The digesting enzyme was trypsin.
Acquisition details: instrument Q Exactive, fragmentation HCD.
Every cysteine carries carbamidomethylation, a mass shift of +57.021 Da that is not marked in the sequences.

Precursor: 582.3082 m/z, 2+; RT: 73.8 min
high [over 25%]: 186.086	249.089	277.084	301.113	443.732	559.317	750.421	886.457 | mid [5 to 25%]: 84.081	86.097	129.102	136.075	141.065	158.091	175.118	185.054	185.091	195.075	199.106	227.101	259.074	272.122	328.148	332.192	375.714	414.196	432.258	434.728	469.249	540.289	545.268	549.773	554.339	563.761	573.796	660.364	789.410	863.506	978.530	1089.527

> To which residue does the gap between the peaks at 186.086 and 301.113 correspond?
A difference of 115.027 is observed; it matches aspartate (D), residue mass 115.027.

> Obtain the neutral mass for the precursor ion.
The neutral mass is 1162.602 Da, from (m/z − 1.00728) × 2.

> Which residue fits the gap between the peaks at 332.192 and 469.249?
Gap: 137.057 | Match: histidine (H) | Residue mass: 137.059

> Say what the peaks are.
ion	m/z
imm. K-17	84.081
imm. L/I	86.097
y1-18	129.102
a2	158.091
b2	186.086
b3	301.113
y3	332.192
y7^2	375.714
b4	414.196
y8^2	432.258
y4	469.249
y5	540.289
parent-17^2	573.796
y7	750.421
y8	863.506
y9	978.530

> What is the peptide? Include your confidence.
NADLPLAHGQK
Conf.: 99%